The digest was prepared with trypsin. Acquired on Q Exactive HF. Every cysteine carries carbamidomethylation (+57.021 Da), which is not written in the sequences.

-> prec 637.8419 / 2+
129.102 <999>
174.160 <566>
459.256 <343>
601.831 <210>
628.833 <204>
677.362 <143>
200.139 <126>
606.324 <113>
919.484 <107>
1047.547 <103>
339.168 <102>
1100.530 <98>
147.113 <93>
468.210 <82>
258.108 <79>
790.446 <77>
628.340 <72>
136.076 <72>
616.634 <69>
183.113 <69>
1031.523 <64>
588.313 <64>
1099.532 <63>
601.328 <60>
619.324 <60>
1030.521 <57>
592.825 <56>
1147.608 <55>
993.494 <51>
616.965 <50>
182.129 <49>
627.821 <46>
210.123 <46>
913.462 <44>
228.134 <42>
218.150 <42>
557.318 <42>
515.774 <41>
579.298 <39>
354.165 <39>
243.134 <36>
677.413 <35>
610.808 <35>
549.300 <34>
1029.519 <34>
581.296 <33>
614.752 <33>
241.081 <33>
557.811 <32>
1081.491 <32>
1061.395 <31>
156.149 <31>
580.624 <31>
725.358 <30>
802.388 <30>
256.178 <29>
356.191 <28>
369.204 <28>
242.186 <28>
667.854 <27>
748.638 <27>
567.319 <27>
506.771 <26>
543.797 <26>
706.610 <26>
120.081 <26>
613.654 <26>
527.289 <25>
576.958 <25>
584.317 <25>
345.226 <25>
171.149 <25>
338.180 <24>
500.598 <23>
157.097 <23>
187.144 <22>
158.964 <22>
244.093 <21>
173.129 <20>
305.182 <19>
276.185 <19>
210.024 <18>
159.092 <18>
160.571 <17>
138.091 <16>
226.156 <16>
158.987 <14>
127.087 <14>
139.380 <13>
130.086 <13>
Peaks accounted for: 120.08: imm F; 129.10: y1-H2O; 130.09: y1-NH3; 147.11: y1; 200.14: a2; 210.12: b2-H2O; 218.15: y2; 228.13: b2; 305.18: y3; 338.18: b3-H2O; 339.17: b3-NH3; 356.19: b3; 459.26: y5; 468.21: b4-NH3; 581.30: b5-NH3; 588.31: y6-H2O; 606.32: y6; 628.83: prec-H2O++; 677.36: y7; 790.45: y8; 919.48: y9; 1030.52: y10-NH3; 1031.52: y10-NH3 iso1; 1047.55: y10
Proposed sequence: QVQELAFPGSAK (very strong)
PTMs: none | Chemical formula: C57H91N15O18 | Monoisotopic mass: 1273.6667 Da | Mass error: +2.0 ppm | Matched intensity: 49% | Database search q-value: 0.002 | Residues the ladder does not order: Q1-V2, P8-G9